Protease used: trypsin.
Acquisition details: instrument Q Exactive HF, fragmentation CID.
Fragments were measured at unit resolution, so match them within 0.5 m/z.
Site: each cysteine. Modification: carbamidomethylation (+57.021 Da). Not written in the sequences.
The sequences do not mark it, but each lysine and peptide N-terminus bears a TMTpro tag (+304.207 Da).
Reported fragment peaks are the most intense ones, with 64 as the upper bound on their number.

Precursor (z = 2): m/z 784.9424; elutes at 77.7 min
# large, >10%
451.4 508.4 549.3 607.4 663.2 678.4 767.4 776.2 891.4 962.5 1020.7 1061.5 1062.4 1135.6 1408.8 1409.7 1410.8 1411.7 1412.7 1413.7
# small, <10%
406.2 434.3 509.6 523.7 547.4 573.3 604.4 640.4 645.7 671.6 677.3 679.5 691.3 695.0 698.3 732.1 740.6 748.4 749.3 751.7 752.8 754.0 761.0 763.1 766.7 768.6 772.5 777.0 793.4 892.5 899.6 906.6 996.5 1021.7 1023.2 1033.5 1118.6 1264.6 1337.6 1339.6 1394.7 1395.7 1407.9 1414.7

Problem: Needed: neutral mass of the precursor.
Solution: 1567.870 Da. Working: subtract the proton mass 1.00728 from the m/z, then multiply by 2.

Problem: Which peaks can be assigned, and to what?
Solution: {"y(1)": 451.4, "y(2)": 508.4, "y(3)": 607.4, "y(4)": 678.4, "y(5)": 793.4, "y(6)": 906.6, "y(7)": 1020.7, "y(8)": 1135.6, "b(2)": 549.3, "b(3)": 663.2, "b(5)": 891.4, "b(6)": 962.5, "b(7)": 1061.5, "a(1)": 406.2, "a(4)": 748.4, "precursor-H2O 2+": 776.2, "y(2) M+1": 509.6, "y(4) M+1": 679.5, "b(5) M+1": 892.5, "y(7) M+1": 1021.7, "b(7) M+1": 1062.4}

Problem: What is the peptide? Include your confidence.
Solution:
1. EDNIDAVGK	99%

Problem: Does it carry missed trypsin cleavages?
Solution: Count: 0.